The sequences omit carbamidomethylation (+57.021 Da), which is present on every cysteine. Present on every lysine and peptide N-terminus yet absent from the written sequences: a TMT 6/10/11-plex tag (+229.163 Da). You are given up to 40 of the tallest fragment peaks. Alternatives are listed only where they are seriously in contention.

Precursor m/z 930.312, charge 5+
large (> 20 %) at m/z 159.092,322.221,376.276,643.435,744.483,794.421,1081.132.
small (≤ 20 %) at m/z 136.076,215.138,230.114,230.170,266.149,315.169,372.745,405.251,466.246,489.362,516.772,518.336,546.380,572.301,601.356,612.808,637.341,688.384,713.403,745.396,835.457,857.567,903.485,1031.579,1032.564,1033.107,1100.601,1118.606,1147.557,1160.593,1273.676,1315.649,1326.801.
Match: SGLNSGWTQLSNLLEVTGAESLPPPLLSTEPVSWITPGLK
Match confidence: 90%
Close rivals: none in contention
Chemical formula: C206[13C]8H342N48[15N]2O64
Cleavages seen: 12 of 39
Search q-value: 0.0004
Protein: Alpha-1-B glycoprotein (A1BG, A0A8I3MIF9)
Taxon: Canis lupus
Measured neutral mass: 4646.524 Da
Explained peaks: 159.09 = W immonium, 215.14 = internal-IT, 230.11 = internal-TQ, 230.17 = intact tag, 315.17 = internal-LNS, 322.22 = y4^2, 372.75 = y5^2, 376.28 = y1, 405.25 = internal-LPPP, 489.36 = y2, 518.34 = internal-PPPLL, 546.38 = y3, 601.36 = b4, 643.44 = y4, 688.38 = b5, 744.48 = y5, 857.57 = y6, 1081.13 = y18^2, 1160.59 = b9, 1273.68 = b10, 1326.80 = y10

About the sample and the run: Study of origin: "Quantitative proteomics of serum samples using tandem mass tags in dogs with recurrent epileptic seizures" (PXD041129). Taxonomy: Canis lupus. Experimental condition: material: serum. Digest: trypsin. Run on Q Exactive.